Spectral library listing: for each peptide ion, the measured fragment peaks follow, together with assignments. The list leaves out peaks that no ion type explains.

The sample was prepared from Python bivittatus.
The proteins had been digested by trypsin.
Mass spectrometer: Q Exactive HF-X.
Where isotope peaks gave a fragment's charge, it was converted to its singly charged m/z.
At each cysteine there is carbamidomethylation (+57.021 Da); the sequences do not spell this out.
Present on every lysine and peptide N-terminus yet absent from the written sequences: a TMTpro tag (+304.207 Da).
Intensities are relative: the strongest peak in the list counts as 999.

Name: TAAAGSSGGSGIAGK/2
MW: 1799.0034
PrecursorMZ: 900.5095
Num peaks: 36
305.21 44 cleaved tag
378.27 11 a1
406.26 94 b1
449.30 12 a2
451.32 51 y1
477.30 75 b2
508.34 130 y2
520.34 18 a3
548.34 112 b3
579.38 130 y3
619.37 94 b4
676.39 36 b5
692.46 17 y4
749.48 44 y5
763.43 37 b6
832.45 12 b7-H2O
836.52 23 y6
850.46 30 b7
893.54 28 y7
907.48 20 b8
950.56 49 y8
964.50 24 b9
1037.59 47 y9
1051.53 32 b10
1090.54 17 b11-H2O
1108.55 44 b11
1124.62 31 y10
1181.64 82 y11
1193.65 23 a12
1221.64 75 b12
1252.68 63 y12
1292.68 58 b13
1323.72 38 y13
1349.70 21 b14
1394.76 44 y14
1800.01 999 parent
Probability correct: 99%

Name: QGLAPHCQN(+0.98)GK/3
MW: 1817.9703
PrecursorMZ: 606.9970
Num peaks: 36
110.07 141 imm(H)
207.12 196 internal PH-CO
235.12 226 internal PH
289.10 35 internal CQ
298.10 43 internal HC
305.21 54 cleaved tag
395.15 48 internal PHC
433.27 101 b1
451.32 72 y1
490.29 210 b2
508.34 470 y2
523.21 28 internal PHCQ
541.18 36 internal HCQN(+0.98)
575.38 137 a3
603.38 500 b3
623.37 342 y3
638.23 87 internal PHCQN(+0.98)
646.42 59 a4
674.42 999 b4
733.42 23 y4-H2O
734.40 95 y4-NH3
751.43 107 y4
771.47 31 b5
880.53 24 a6
894.43 35 y5-NH3
908.53 257 b6
911.46 219 y5
1040.56 118 a7
1048.52 161 y6
1068.56 82 b7
1145.57 251 y7
1196.61 45 b8
1216.60 34 y8
1311.64 93 b9
1386.71 24 y10
1818.98 223 parent
Probability correct: 99%

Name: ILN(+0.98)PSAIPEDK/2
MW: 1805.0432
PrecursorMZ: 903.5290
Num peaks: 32
238.12 14 internal PSA-H2O
256.13 37 internal PSA
305.21 151 cleaved tag
342.13 11 internal PED
369.21 30 internal PSAI
371.16 16 internal N(+0.98)PSA
390.30 163 a1
418.30 418 b1
451.32 294 y1
503.39 15 a2
531.38 174 b2
566.35 104 y2
646.41 916 b3
695.39 19 y3
774.43 26 y4-H2O
792.44 999 y4
812.48 12 b5-H2O
830.49 57 b5
873.54 40 a6
883.52 35 b6-H2O
901.53 204 b6
905.53 77 y5
976.56 36 y6
986.62 29 a7
1014.62 223 b7
1063.60 21 y7
1142.64 19 y8-H2O
1160.65 328 y8
1275.68 29 y9
1355.74 23 b10
1388.76 33 y10
1806.05 288 parent
Probability correct: 99%